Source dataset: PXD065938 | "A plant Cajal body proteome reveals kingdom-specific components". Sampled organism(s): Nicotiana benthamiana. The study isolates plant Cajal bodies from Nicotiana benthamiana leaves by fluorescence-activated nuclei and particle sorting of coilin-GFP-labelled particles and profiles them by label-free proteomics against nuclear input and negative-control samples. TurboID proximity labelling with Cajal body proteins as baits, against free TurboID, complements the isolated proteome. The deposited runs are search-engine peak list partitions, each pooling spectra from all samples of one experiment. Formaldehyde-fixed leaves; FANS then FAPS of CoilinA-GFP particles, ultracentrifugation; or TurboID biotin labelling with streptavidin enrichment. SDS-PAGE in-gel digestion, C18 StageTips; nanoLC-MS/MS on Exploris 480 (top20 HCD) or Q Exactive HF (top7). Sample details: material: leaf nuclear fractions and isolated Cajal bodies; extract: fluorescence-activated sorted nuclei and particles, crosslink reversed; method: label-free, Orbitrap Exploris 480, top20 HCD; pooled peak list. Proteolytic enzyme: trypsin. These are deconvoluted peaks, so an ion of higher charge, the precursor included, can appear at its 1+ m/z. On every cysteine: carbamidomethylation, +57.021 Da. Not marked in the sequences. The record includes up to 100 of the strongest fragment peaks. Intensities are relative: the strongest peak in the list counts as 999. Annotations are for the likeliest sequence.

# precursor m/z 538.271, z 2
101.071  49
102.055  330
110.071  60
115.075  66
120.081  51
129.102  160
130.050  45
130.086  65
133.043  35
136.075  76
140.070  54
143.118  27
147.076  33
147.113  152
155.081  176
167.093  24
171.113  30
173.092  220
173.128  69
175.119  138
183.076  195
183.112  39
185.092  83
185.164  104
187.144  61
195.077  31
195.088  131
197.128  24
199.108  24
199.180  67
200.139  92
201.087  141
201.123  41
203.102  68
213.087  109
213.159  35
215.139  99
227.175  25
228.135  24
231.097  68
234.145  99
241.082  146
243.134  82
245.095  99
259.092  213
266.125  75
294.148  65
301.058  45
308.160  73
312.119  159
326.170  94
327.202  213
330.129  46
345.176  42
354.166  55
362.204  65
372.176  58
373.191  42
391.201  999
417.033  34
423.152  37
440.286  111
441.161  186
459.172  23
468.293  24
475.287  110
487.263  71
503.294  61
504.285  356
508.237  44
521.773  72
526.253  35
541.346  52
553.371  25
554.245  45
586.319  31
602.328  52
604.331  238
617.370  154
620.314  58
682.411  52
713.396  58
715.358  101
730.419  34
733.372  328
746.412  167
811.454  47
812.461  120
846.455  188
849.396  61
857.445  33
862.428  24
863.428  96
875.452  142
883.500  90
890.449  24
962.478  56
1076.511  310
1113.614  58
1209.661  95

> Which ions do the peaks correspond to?
102.055 a1 | 129.102 y1-18 | 130.086 y1-17 | 147.113 y1 | 173.092 a2 | 183.076 b2-18 | 201.087 b2 | 294.148 y2 | 312.119 b3-18 | 327.202 y3-64 | 330.129 b3 | 354.166 EEI-18 internal | 372.176 EEI internal | 373.191 y3-18 | 391.201 y3 | 440.286 y4-64 | 441.161 b4-18 | 459.172 b4 | 487.263 y4-17 | 504.285 y4 | 553.371 y5-64 | 554.245 b5-18 | 617.370 y5 | 682.411 y6-64 | 746.412 y6 | 811.454 y7-64 | 857.445 y7-18 | 875.452 y7

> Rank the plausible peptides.
EAEEILPM(ox)K (0.99)

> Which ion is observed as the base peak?
The m/z 391.201 peak is y3, meaning the last 3 residues (PMK), charge 1+.

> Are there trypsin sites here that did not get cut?
No missed sites.

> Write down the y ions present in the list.
y1, y2, y3, y4, y5, y6 and y7.